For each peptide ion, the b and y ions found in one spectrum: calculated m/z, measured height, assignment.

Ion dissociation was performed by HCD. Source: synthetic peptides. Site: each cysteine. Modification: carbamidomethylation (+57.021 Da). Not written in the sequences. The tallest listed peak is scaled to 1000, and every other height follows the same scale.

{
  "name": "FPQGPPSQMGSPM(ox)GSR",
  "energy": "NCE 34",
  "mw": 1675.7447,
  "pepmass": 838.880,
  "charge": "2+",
  "mz": [175.119,245.128,262.151,319.172,373.187,430.208,563.261,624.279,650.293,652.790,707.314,765.345,966.413,1053.445,1150.498,1247.551,1304.572,1432.631],
  "intensity": [463,338,87,142,198,408,261,1000,114,78,388,498,232,136,534,556,765,159],
  "assignment": ["y1","b2","y2","y3","b3","b4","y5","y12 2+","y6","y13 2+","y7","y15 2+","y9","y10","y11","y12","y13","y14"]
}

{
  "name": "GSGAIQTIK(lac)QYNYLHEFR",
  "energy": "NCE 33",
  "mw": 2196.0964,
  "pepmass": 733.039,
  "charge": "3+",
  "mz": [145.061,175.119,202.082,226.119,273.119,294.648,322.187,386.203,451.230,588.289,635.304,701.373,728.394,735.362,791.904,842.428,864.436,906.457,962.999,978.479,1141.542,1269.601,1469.717,1582.801,1683.849],
  "intensity": [132,1000,191,140,682,74,465,146,293,610,102,449,106,597,150,155,193,108,90,574,760,564,467,100,90],
  "assignment": ["b2","y1","b3","y3 2+","b4","y4 2+","y2","b5","y3","y4","y9 2+","y5","b8","y10 2+","y11 2+","y12 2+","y6","y13 2+","y14 2+","y7","y8","y9","y10","y11","y12"]
}

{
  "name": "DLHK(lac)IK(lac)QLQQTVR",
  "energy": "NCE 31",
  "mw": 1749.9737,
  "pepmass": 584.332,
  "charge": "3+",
  "mz": [175.119,229.118,274.187,340.192,366.177,375.235,436.751,440.250,503.294,504.280,536.809,560.822,566.293,631.352,679.377,744.436,872.495,879.493,1007.552,1120.636],
  "intensity": [636,146,192,69,97,262,29,359,611,236,89,53,632,1000,465,758,327,309,213,62],
  "assignment": ["y1","b2","y2","b5 2+","b3","y3","y7 2+","b6 2+","y4","b7 2+","y8 2+","b8 2+","b4","y5","b5","y6","y7","b6","b7","b8"]
}

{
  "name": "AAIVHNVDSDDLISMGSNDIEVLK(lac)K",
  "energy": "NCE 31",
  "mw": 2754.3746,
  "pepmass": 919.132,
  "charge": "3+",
  "mz": [143.081,147.113,256.166,347.229,355.234,454.235,460.313,492.293,559.381,569.262,606.336,625.804,653.340,688.424,696.856,705.404,725.862,791.383,801.508,820.431,867.453,907.463,916.535,1022.490,1025.996,1030.578,1099.008,1117.610,1137.517,1174.631,1250.601,1250.615,1305.672,1363.685,1392.704,1505.788,1638.779,1725.811],
  "intensity": [228,1000,123,396,154,310,533,213,127,67,30,228,417,289,455,293,154,84,156,65,77,132,80,20,42,163,167,283,849,757,683,683,80,106,711,109,32,23],
  "assignment": ["b2","y1","b3","y2","b4","b9 2+","y3","b5","y4","b11 2+","b6","b12 2+","y11 2+","y5","y12 2+","b7","b14 2+","b15 2+","y6","b8","y15 2+","b9","y7","b10","y18 2+","y8","b21 2+","y9","b11","y10","b12","y22 2+","y11","b13","y12","y13","b16","b17"]
}